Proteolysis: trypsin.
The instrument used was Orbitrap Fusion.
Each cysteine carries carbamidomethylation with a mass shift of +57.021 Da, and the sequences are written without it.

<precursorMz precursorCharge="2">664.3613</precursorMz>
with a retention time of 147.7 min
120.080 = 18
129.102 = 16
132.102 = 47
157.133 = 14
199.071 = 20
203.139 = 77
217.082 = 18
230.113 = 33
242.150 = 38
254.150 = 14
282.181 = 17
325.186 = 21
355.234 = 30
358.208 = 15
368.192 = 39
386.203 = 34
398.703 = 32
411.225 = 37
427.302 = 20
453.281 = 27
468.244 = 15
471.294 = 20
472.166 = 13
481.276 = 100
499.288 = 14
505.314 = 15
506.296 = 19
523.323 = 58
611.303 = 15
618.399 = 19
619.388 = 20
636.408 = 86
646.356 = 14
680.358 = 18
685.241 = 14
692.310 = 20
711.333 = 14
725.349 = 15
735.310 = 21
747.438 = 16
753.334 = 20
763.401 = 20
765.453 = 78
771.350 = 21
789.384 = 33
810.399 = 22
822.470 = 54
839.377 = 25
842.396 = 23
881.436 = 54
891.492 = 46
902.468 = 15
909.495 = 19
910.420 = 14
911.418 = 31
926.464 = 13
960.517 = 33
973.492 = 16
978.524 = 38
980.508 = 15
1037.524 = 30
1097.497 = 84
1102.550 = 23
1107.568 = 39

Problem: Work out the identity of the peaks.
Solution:
* 132.102 = y1 +L
* 203.139 = y2 +A
* 692.310 = y7
* 973.492 = y10 +PAI
* 242.150 = b2 +QI
* 355.234 = b3 +L
* 523.323 = b5 +PA
* 636.408 = b6 +I
* 765.453 = b7 +E
* 822.470 = b8 +G
* 909.495 = b9 +S
* 505.314 = b5-H2O
* 506.296 = b5-NH3
* 618.399 = b6-H2O
* 619.388 = b6-NH3
* 747.438 = b7-H2O
* 891.492 = b9-H2O
* 978.524 = b10-H2O
* 1107.568 = b11-H2O
* 282.181 = internal-LPA
* 411.225 = internal-PAIE
* 468.244 = internal-PAIEG

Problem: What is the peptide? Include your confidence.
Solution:
- QILPAIEGSSEAL - high, 99%

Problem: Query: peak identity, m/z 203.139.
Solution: m/z 203.139 represents y2, namely the last 2 residues (AL), charge 1+.

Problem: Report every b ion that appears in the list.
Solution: b2, b3, b5, b6, b7, b8 and b9.

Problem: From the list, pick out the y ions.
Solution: y1, y2, y7 and y10.